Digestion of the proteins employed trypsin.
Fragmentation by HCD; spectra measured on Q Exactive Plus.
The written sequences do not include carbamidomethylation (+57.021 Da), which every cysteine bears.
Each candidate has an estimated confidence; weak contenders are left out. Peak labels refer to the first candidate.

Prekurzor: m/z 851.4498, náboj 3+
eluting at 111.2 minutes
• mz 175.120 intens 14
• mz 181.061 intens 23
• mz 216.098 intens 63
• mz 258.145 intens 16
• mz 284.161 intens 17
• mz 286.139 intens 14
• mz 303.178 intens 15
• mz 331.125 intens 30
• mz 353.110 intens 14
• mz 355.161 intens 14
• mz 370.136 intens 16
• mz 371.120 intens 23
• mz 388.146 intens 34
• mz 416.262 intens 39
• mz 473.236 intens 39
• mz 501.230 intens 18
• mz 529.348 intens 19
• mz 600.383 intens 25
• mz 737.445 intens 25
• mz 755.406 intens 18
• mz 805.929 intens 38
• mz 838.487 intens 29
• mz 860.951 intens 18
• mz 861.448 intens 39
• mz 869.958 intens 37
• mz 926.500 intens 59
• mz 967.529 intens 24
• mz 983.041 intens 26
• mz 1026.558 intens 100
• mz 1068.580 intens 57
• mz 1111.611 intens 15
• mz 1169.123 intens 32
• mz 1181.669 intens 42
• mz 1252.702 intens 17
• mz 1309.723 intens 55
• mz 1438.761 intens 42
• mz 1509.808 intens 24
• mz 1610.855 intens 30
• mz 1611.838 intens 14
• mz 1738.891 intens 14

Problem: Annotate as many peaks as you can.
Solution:
y1: 175.120
y2: 303.178
y3: 416.262
y4: 529.348
y5: 600.383
y6: 737.445
y7: 838.487
y8: 967.529
y9: 1068.580
y10: 1181.669
y11: 1252.702
y12: 1309.723
y13: 1438.761
y14: 1509.808
y14²⁺: 755.406
y15: 1610.855
y15²⁺: 805.929
y16²⁺: 869.958
y17²⁺: 926.500
y18²⁺: 983.041
y19²⁺: 1026.558
y21²⁺: 1111.611
y22²⁺: 1169.123
b2: 216.098
b3: 331.125
b4: 388.146
b5: 501.230
y16-H2O²⁺: 860.951
y16-NH3²⁺: 861.448
b4-H2O: 370.136
b4-NH3: 371.120
a5: 473.236
GIS internal: 258.145
DGI internal: 286.139

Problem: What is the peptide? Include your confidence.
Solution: SQDGISLIQTAEGALTETHAILQR (prob. 99%)

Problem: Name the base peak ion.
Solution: m/z 1026.558 represents y19²⁺, namely the last 19 residues (SLIQTAEGALTETHAILQR), charge 2+.